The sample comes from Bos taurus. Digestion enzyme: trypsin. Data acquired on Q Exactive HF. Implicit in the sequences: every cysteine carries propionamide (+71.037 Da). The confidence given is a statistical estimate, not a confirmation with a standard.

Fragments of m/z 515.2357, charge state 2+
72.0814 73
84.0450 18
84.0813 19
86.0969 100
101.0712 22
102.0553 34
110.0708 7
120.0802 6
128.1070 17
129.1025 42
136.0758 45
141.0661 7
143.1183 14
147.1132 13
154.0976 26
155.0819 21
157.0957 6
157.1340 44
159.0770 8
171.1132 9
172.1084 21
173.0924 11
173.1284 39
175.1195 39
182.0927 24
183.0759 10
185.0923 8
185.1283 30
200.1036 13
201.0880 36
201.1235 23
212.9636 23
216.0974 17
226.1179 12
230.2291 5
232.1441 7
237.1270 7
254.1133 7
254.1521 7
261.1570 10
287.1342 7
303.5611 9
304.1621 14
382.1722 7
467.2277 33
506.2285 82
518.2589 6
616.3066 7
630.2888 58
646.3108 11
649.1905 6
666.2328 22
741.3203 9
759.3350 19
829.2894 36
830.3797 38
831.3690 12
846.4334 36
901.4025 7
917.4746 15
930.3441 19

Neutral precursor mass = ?
It is 1028.457 Da, since (m/z − 1.00728) × 2 gives that value.

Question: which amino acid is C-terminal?
R (arginine).

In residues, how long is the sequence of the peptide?
It contains 8 residues.

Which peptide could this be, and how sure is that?
QAAEYYER
How sure: 0.99
Other candidates: none in contention

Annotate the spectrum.
506.2285: precursor-18^2
630.2888: y4
136.0758: Y immonium
175.1195: y1
830.3797: y6
102.0553: E immonium
467.2277: y3
182.0927: b2-18
101.0712: a1
172.1084: a2
759.3350: y5
84.0450: E-18 immonium
304.1621: y2
200.1036: b2
183.0759: b2-17
741.3203: y5-18
287.1342: y2-17
254.1133: b3-17
901.4025: y7
382.1722: b4-18

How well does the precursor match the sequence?
The error is +0.5 ppm relative to the theoretical m/z of 515.2354.

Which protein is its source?
Interferon-induced protein with tetratricopeptide repeats 5 (IFIT5, Q17QZ9), residues 453 to 460.

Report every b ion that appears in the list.
b2.